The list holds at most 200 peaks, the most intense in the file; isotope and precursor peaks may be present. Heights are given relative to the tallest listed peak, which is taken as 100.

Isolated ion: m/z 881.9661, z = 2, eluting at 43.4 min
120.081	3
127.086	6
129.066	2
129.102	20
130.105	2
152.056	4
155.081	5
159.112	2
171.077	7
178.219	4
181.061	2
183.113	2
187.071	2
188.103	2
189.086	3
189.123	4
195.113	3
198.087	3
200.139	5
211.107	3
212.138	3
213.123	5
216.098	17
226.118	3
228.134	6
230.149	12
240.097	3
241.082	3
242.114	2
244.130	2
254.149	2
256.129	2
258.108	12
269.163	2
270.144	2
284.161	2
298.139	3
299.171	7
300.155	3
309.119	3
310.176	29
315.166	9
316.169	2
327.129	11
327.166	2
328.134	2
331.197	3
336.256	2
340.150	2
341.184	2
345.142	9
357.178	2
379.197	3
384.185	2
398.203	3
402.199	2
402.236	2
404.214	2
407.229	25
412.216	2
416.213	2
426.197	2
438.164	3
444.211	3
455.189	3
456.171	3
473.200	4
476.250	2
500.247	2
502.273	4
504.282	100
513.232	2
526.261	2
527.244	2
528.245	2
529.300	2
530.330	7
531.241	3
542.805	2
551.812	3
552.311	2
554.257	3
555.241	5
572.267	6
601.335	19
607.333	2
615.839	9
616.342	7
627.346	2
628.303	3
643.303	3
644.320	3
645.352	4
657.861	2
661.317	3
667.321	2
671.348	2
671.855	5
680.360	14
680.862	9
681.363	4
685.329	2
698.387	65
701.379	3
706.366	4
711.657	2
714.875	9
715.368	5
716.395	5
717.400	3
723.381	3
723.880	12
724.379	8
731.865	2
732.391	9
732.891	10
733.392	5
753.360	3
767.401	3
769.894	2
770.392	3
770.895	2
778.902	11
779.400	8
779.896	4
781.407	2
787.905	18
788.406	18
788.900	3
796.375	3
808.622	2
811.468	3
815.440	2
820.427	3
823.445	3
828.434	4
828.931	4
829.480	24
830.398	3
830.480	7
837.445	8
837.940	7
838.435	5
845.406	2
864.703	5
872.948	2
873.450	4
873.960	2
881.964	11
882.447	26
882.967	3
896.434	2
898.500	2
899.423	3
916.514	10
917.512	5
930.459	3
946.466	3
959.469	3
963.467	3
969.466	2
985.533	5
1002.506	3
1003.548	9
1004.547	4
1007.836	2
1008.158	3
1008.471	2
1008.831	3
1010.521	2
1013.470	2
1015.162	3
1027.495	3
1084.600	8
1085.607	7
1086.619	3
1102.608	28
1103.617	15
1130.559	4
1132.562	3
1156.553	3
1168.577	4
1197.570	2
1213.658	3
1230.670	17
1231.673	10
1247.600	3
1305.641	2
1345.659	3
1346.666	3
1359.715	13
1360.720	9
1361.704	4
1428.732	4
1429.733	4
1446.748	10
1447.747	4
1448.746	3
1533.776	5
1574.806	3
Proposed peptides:
  TKTAKDALSSVQESQVA [99%]
Molecular formula: C73H127N21O29 | Precursor mass error: +3.8 ppm | Bond coverage: 15 of 16 | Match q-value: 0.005 | Protein match: Apolipoprotein C-III (APOC3, P02656) | Protein's organism: Homo sapiens | Measured neutral mass: 1761.918 Da | Residues the ladder does not order: T1-K2
What each peak is: 189.12: y2, 404.21: y4, 661.32: y6, 1361.70: y13, 1533.78: y15, 767.40: y15++, 230.15: b2, 331.20: b3, 402.24: b4, 530.33: b5, 645.35: b6, 716.40: b7, 829.48: b8, 916.51: b9, 1003.55: b10, 502.27: b10++, 1102.61: b11, 551.81: b11++, 1230.67: b12, 615.84: b12++, 1359.72: b13, 680.36: b13++, 1446.75: b14, 723.88: b14++, 1574.81: b15, 787.91: b15++, 837.45: b16++, 299.17: y3-H2O, 300.16: y3-NH3, 643.30: y6-H2O, 830.40: y8-NH3, 212.14: b2-H2O, 213.12: b2-NH3, 627.35: b6-H2O, 698.39: b7-H2O, 811.47: b8-H2O, 898.50: b9-H2O, 985.53: b10-H2O, 1084.60: b11-H2O, 542.81: b11-H2O++, 1213.66: b12-NH3, 607.33: b12-NH3++, 671.35: b13-H2O++, 671.86: b13-NH3++, 1428.73: b14-H2O, 1429.73: b14-NH3, 714.88: b14-H2O++, 778.90: b15-H2O++, 828.43: b16-H2O++, 872.95: parent-H2O++, 873.45: parent-NH3++, 881.96: parent++, 187.07: internal DA, 188.10: internal SQ-CO, 198.09: internal SQ-H2O, 200.14: internal AK, 216.10: internal SQ, 228.13: internal VQ, 240.10: internal QE-H2O, 244.13: internal KD, 258.11: internal QE, 315.17: internal AKD, 327.13: internal QES-H2O, 345.14: internal QES, 357.18: internal VQE, 402.20: internal SSVQ, 416.21: internal TAKD, 444.21: internal SVQE, 473.20: internal QESQ, 316.17: internal AKD M+1, 328.13: internal QES-H2O M+1, 552.31: b11++ M+1, 616.34: b12++ M+1, 680.86: b13++ M+1, 681.36: b13++ M+2, 717.40: b7 M+1, 724.38: b14++ M+1, 779.40: b15-H2O++ M+1, 779.90: b15-H2O++ M+2, 788.41: b15++ M+1, 828.93: b16-H2O++ M+1, 830.48: b8 M+1, 837.94: b16++ M+1, 838.44: b16++ M+2, 917.51: b9 M+1, 1004.55: b10 M+1, 1085.61: b11-H2O M+1, 1086.62: b11-H2O M+2, 1103.62: b11 M+1, 1231.67: b12 M+1, 1360.72: b13 M+1, 1447.75: b14 M+1, 1448.75: b14 M+2

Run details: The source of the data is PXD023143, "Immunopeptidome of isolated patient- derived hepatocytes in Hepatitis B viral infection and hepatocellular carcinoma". In terms of species, the sample is from Homo sapiens. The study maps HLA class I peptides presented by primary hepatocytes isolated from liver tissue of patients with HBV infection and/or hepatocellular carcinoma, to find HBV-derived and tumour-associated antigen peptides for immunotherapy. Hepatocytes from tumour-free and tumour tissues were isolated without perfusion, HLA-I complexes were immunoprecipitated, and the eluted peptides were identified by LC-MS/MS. Recorded for this sample: extract: HLA-I bound peptides (immunoprecipitation). Take into account that no protease digestion was applied to these peptides. Instrument: Orbitrap Fusion Lumos (fragmentation by HCD).